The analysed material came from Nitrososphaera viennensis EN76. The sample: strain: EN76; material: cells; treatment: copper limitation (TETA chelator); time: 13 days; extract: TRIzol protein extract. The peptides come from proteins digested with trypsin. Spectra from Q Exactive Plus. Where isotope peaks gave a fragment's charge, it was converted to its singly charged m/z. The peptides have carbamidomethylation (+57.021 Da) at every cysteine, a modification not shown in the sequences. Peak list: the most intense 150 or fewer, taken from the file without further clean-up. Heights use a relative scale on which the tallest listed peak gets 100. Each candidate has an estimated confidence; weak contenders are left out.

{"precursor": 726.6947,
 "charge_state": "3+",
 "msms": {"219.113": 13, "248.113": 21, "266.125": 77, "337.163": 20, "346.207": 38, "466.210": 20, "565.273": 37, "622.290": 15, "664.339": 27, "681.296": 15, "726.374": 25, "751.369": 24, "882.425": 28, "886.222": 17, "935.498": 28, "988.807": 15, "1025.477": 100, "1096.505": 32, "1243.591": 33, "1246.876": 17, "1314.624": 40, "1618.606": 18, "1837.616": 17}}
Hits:
1. GAHAEVVSIAFAGGGQHQDAGAK, very high, 99%
Formula: C93H144N30O31 | Calculated monoisotopic mass: 2177.0614 Da | Precursor mass error: +0.4 ppm | Bonds covered: 11 of 22 | Source protein: FeS cluster assembly protein SufB (sufB, A0A060HPK8) | Location: 309-331 | Protein's organism: Nitrososphaera viennensis | Order taken from the database: G1-H3, G13-D19, A20-K23
Marked peaks:
1025.477 y11
266.125 b3
1314.624 y14
346.207 y4
565.273 b6
1243.591 y13
1096.505 y12
935.498 b10
664.339 b7
751.369 b8
248.113 b3-H2O
466.210 b5
337.163 b4
622.290 y13²⁺
219.113 int AF